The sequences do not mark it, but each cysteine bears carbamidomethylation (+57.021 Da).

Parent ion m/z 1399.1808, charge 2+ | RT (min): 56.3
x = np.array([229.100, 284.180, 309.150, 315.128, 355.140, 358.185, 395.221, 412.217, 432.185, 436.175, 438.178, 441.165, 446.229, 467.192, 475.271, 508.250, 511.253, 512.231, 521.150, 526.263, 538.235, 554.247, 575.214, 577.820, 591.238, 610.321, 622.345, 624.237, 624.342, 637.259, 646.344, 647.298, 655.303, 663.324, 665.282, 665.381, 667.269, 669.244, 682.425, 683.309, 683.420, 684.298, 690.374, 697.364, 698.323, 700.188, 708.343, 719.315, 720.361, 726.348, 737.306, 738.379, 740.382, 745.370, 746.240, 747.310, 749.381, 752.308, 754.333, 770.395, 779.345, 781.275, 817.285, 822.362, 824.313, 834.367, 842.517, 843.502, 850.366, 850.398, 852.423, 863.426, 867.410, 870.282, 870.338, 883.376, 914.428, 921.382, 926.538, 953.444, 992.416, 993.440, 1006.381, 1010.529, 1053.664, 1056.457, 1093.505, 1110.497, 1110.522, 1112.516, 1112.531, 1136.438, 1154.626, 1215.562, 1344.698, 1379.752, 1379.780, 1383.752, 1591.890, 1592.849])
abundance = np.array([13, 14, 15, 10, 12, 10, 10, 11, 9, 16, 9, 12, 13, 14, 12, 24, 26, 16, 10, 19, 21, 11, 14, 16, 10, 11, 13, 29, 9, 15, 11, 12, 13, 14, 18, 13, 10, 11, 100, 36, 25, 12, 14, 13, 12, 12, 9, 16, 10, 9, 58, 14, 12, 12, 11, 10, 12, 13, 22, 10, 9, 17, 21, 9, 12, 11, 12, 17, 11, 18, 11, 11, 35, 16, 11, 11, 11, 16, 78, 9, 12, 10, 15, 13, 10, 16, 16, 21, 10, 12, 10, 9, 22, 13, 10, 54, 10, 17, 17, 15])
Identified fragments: y6 682.425; y8 +PF 926.538; y10 +PM 1154.626; y12 +PQ 1379.752; y12++ 690.374; b3 +ENA 315.128; b7 781.275; b5-H3PO4 441.165; b6-H3PO4 554.247; b7-H3PO4 683.309; b8-H3PO4 754.333; b9-H3PO4 867.410; b11-H3PO4 1110.497; int. PFPPS 526.263
Proposed peptides: {"ENAGS(ph)LEAINEPIPQPMPFPPSIIR": 0.90}
Chemical formula: C122H194N31O40PS; Monoisotopic mass: 2796.3558 Da; Intensity explained: 28%; Stretches of unproven order: E1-A3, G4-E7, A8-I13, P14-Q15, P16-M17, P18-F19, P20-R25

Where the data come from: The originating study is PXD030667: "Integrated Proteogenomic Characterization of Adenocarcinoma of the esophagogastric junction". Source organism: Homo sapiens. Tissue ground in liquid nitrogen, Triton X-100 lysis, TCA precipitation, trypsin digestion; IMAC phosphopeptide enrichment for phosphoproteome; nanoElute nanoLC on 25 cm C18 column, timsTOF Pro in PASEF mode. Enzymatic digestion was performed using trypsin.